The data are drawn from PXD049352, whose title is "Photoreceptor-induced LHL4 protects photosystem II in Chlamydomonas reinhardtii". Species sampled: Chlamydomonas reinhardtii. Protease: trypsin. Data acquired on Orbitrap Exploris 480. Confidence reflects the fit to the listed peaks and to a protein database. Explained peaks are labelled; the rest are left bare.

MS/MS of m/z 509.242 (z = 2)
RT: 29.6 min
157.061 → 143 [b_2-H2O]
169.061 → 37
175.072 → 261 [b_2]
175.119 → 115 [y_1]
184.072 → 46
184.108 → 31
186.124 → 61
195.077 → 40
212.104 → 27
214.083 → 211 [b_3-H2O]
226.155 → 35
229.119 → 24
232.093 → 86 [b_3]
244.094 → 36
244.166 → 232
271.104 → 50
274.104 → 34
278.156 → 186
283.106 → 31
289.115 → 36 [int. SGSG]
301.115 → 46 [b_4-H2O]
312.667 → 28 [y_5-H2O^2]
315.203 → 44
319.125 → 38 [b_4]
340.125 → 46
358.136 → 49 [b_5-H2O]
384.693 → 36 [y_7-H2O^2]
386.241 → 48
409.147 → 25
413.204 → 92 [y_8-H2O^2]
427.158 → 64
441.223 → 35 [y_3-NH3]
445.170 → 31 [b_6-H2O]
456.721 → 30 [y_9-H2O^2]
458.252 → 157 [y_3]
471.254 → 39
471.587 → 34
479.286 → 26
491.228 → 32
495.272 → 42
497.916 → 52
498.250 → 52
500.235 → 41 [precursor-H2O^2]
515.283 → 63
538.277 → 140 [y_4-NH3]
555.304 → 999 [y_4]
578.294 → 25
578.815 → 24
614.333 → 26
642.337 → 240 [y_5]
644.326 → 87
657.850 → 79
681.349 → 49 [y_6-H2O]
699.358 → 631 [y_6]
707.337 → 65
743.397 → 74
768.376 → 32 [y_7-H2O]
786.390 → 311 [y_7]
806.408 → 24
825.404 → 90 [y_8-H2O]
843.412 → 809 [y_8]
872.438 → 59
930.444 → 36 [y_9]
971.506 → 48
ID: SSGSGSPPWR
Reliability: high
Also possible: none found
Mods: none
Theoretical neutral mass: 1016.4676 Da
Intensity explained: 71%
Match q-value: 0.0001
Protein: Uncharacterized protein (CHLRE_06g266900v5, A0A2K3DN15)
Location: 290-299
Residues whose order the peaks leave open: P8-W9
Likely interfering peptide: NPSAGKVEVEEAAPK, charge 3, m/z 509.27; its peaks: b_2 212.104, y_2 244.166, y_3 315.203, y_4 386.241, y_5 515.283, y_6 644.326, y_7 743.397, y_8 872.438, y_9 971.506